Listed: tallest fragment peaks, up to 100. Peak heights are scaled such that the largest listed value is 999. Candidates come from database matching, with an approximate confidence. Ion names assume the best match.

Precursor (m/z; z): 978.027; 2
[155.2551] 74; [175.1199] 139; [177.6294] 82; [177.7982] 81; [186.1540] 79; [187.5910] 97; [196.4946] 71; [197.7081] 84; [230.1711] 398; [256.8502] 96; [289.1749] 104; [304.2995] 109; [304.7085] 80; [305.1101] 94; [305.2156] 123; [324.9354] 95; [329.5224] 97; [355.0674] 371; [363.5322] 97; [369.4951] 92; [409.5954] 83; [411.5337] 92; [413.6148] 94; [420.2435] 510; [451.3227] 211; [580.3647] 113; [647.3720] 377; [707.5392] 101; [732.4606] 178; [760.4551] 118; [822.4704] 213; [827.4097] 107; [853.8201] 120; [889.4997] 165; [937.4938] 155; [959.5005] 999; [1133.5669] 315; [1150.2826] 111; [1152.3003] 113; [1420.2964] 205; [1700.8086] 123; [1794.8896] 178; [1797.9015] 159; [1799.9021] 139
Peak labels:
| m/z | ion |
|---|---|
| 451.3227 | y1 |
| 580.3647 | y2 |
| 822.4704 | y4 |
| 937.4938 | y5 |
| 420.2435 | b1 |
| 647.3720 | b3 |
| 760.4551 | b4 |
| 889.4997 | b5 |
| 1133.5669 | b7 |
| 732.4606 | a4 |
| 305.2156 | intact tag |
Proposed sequence: [TMTpro]-DLNLEEDNQEK[TMTpro] (0.99)
Molecular formula: C70[13C]14H137N17[15N]4O31
Share of listed intensity explained: 33%
Backbone bonds with an ion: 8 of 10
Order not shown by the fragments: L2-N3, N8-Q9

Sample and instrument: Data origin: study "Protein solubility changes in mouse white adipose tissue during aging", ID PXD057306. organism=Mus musculus. The study examines how protein solubility (the insoluble proteome) changes in mouse white adipose tissue with aging. Soluble and insoluble tissue fractions were labeled with 18-plex TMT, pooled into one mix, and analyzed as a series of basic pH reverse phase fractions. Conditions of this sample: run type: fraction series; material: white adipose tissue; fraction: basic pH reverse phase fraction 12. Enzyme used for proteolysis: trypsin. Fragment spectra were generated by HCD and measured on Q Exactive HF.